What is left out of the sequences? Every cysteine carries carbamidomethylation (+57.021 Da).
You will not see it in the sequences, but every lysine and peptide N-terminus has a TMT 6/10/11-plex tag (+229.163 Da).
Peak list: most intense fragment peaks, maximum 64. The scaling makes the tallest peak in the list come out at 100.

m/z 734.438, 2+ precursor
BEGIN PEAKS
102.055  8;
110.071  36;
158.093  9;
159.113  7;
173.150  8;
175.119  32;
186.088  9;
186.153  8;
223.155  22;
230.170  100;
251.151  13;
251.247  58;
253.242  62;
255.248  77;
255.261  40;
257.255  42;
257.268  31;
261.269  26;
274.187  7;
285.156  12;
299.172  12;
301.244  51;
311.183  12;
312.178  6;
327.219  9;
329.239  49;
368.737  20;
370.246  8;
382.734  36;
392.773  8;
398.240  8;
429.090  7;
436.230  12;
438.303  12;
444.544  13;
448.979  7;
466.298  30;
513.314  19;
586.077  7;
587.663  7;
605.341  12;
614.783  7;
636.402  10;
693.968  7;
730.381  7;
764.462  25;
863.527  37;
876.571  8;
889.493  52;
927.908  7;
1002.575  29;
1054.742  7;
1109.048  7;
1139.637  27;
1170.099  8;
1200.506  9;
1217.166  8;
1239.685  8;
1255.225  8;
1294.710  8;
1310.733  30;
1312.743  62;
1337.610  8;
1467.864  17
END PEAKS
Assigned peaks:
ion	m/z
cleaved tag	230.17
y8	889.49
a1	301.24
b1	329.24
b6	863.53
immonium H	110.07
b5^2	382.73
y1	175.12
b2	466.30
y9	1002.58
y10	1139.64
b5	764.46
parent	1467.86
internal-IGQ	299.17
internal-GQV	285.16
y5	605.34
internal-HIGQ	436.23
a2	438.30
b4	636.40
y1-NH3	158.09
internal-IGQV	398.24
y2	274.19
Peptide candidates:
#1 VHIGQVIMSVR: confident
Modifications: only the fixed ones
Formula: C62[13C]4H115N18[15N]O16S
Share of listed intensity explained: 46%
Backbone bonds with an ion: 8 of 10
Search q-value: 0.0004
Observed mass: 1466.861 Da
Order taken from the database: I7-S9

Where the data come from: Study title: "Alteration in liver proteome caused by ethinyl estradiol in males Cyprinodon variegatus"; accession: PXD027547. Sample organism: Cyprinodon variegatus. The sample: run type: fraction series; material: liver; sex: male; TMT mix: 5 ethinyl estradiol 100 ng/L pools and 5 solvent control (DMSO) pools; time: 7 days exposure. Digestion enzyme: trypsin. Measurements were performed with LTQ Orbitrap Elite as the instrument.